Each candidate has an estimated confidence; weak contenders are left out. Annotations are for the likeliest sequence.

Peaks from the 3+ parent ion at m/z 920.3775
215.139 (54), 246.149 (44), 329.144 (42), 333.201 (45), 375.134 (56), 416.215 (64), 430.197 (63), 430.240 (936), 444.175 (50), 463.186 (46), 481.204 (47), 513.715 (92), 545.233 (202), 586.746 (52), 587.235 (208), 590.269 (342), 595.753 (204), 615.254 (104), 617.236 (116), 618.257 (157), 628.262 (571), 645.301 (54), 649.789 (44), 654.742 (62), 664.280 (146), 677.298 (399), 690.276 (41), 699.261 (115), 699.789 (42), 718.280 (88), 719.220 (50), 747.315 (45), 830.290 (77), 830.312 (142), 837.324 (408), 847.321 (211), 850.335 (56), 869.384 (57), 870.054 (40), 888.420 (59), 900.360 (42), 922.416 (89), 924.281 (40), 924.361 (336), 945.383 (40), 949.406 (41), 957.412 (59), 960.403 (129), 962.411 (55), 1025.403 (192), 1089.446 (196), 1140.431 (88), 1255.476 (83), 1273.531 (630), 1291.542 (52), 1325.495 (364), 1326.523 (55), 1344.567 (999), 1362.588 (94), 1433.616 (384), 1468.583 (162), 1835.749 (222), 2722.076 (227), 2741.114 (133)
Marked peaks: y(4) 430.240, y(5) 590.269, y(6) 677.298, y(7) 837.324, y(8) 924.361, y(9) 1025.403, y(10) 1140.431, y(11) 1255.476, y(12) 1326.523, y(13)^2+ 699.261, y(14) 1468.583, y(17)^2+ 900.360, b(3) 375.134, b(5) 617.236, b(6) 718.280, b(7) 847.321, b(8) 960.403, b(9) 1089.446, b(11) 1291.542, b(12) 1362.588, b(13) 1433.616, b(17) 1835.749, y(12)-H2O^2+ 654.742, y(13)-H2O^2+ 690.276, b(7)-NH3 830.290, b(11)-H2O 1273.531, b(12)-H2O 1344.567, internal-AAAN(deam) 329.144
Call: MQDNQTELETTAAAN(deam)DTSC(cam)SC(cam)PSAR [90%]
Mods: deamidation on N15, carbamidomethylation on C19 and carbamidomethylation on C21; Chemical formula: C105H171N33O48S3; Explained intensity: 63%; Bond coverage: 17 of 24; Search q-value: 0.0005; Source protein: DUF883 domain-containing protein (Amuc_0162, B2ULW2); Residues: 1-25; Protein's organism: Akkermansia muciniphila; Observed mass: 2758.111 Da

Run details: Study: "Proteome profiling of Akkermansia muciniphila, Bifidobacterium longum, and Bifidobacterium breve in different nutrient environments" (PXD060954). The sample originates from Akkermansia muciniphila ATCC BAA-835. Sample conditions: strain: ATCC BAA-835; treatment: monoculture; medium: BHI base medium; material: cell pellet; time: 24 h. The peptides result from digestion with trypsin. What were the spectra measured on? timsTOF Pro.